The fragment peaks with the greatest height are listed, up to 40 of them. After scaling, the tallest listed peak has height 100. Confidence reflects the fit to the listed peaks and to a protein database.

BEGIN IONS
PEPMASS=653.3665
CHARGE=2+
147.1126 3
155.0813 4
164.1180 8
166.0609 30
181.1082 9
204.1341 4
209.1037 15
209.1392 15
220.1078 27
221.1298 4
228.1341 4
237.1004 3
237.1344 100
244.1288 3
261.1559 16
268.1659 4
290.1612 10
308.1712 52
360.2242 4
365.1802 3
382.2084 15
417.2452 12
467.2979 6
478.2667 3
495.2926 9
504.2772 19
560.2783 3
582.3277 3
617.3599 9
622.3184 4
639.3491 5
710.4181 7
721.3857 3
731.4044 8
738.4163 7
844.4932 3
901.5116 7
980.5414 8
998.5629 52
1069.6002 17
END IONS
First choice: VHAPGLNLSGVGGK
Certainty: 99%
Other possibilities: none found
Modifications: none
Chemical formula: C57H96N18O17
Calculated monoisotopic mass: 1304.7201 Da
Backbone bonds with an ion: 12 of 13
Organism: Homo sapiens
Precursor neutral mass: 1304.718 Da
Residues whose order the peaks leave open: V1-H2
Peak annotations: {"147.1126": "y1", "155.0813": "internal-PG", "181.1082": "internal-HA-CO", "204.1341": "y2", "209.1037": "internal-HA", "209.1392": "a2", "228.1341": "internal-LN", "237.1344": "b2", "244.1288": "y3-NH3", "261.1559": "y3", "268.1659": "internal-PGL", "290.1612": "b3-H2O", "308.1712": "b3", "360.2242": "y4", "382.2084": "internal-PGLN", "417.2452": "y5", "495.2926": "internal-PGLNL", "504.2772": "y6", "582.3277": "internal-PGLNLS", "617.3599": "y7", "731.4044": "y8", "844.4932": "y9", "901.5116": "y10", "998.5629": "y11", "1069.6002": "y12"}

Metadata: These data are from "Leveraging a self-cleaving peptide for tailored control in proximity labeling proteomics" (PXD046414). Material from Homo sapiens was analysed. Recorded for this sample: material: cells; extract: streptavidin pull-down of biotinylated proteins. Cleavage enzyme: trypsin. The mass spectrometer used for acquisition was Q Exactive HF. Fragment peaks have been charge-reduced to 1+ wherever their charge could be determined.